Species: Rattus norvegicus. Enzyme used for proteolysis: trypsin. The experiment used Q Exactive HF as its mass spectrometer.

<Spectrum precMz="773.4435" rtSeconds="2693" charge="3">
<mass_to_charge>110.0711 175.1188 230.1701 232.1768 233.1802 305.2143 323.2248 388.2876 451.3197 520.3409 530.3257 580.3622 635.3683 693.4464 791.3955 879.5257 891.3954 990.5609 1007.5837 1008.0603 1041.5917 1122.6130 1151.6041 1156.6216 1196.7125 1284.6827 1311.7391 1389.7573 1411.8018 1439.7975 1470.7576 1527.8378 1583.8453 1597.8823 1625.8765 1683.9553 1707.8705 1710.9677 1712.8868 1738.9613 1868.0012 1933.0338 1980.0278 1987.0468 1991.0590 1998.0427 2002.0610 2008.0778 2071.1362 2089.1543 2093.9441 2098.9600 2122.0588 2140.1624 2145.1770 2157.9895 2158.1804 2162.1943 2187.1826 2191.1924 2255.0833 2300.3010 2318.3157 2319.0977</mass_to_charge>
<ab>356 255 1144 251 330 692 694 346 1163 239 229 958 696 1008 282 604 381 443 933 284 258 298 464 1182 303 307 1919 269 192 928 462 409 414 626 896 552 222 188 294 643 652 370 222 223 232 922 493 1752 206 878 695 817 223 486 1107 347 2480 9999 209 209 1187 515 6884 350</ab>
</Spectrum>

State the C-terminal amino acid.
Lysine [K].

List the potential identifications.
1. SK[TMTpro]DK[TMTpro]EDQWLEK[TMTpro] - 0.99

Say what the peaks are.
{"451.32": "y1", "580.36": "y2", "693.45": "y3", "879.53": "y4", "1007.58": "y5", "1122.61": "y6", "1683.96": "y8", "520.34": "b2", "635.37": "b3", "1196.71": "b5", "1311.74": "b6", "1439.80": "b7", "1625.88": "b8", "1738.96": "b9", "1868.00": "b10", "990.56": "y5-NH3", "1411.80": "a7", "1597.88": "a8", "1710.97": "a9", "2318.32": "parent", "305.21": "cleaved tag"}

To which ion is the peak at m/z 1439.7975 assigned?
You are looking at b7 at m/z 1439.7975, which corresponds to the first 7 residues (SKDKEDQ), charge 1+.

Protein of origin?
Neural cell adhesion molecule 2 (Ncam2, Q6RKB3), residues 632 to 642.

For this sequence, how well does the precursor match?
The mass error is -0.6 ppm, as the calculated m/z is 773.4439.